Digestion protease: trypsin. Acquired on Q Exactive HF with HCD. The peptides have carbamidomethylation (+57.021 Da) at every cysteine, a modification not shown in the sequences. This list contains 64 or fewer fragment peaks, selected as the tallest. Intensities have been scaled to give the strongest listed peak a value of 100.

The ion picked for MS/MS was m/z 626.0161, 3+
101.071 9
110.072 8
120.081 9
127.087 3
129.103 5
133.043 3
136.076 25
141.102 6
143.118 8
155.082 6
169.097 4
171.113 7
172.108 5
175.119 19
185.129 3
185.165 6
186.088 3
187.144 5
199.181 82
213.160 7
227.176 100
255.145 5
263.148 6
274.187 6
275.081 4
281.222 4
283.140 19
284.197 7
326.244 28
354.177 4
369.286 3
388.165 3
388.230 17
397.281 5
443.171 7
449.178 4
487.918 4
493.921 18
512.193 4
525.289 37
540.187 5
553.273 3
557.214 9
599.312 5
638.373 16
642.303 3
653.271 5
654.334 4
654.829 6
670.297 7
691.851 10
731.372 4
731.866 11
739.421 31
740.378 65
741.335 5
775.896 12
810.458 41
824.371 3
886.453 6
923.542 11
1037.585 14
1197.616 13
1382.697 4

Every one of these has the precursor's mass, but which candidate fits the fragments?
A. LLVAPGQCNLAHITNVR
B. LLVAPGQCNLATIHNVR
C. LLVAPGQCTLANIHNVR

B

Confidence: 99%
Ions assigned:
* 175.119 = y1
* 274.187 = y2
* 388.230 = y3
* 525.289 = y4
* 263.148 = y4(2+)
* 638.373 = y5
* 739.421 = y6
* 810.458 = y7
* 923.542 = y8
* 1037.585 = y9
* 1197.616 = y10
* 599.312 = y10(2+)
* 1382.697 = y12
* 691.851 = y12(2+)
* 740.378 = y13(2+)
* 775.896 = y14(2+)
* 227.176 = b2
* 326.244 = b3
* 397.281 = b4
* 654.334 = y11-H2O(2+)
* 654.829 = y11-NH3(2+)
* 731.372 = y13-H2O(2+)
* 731.866 = y13-NH3(2+)
* 199.181 = a2
* 369.286 = a4
* 127.087 = int PG-CO
* 141.102 = int AP-CO
* 143.118 = int VA-CO
* 155.082 = int PG
* 169.097 = int AP
* 171.113 = int VA
* 185.129 = int LA
* 185.165 = int LV-CO
* 186.088 = int GQ
* 213.160 = int LV
* 275.081 = int CN
* 283.140 = int PGQ
* 284.197 = int LVA
* 354.177 = int APGQ
* 388.165 = int CNL
* 443.171 = int PGQC
* 557.214 = int PGQCN
* 670.297 = int PGQCNL
* 101.071 = imm. Q
* 110.072 = imm. H
* 133.043 = imm. C(cam)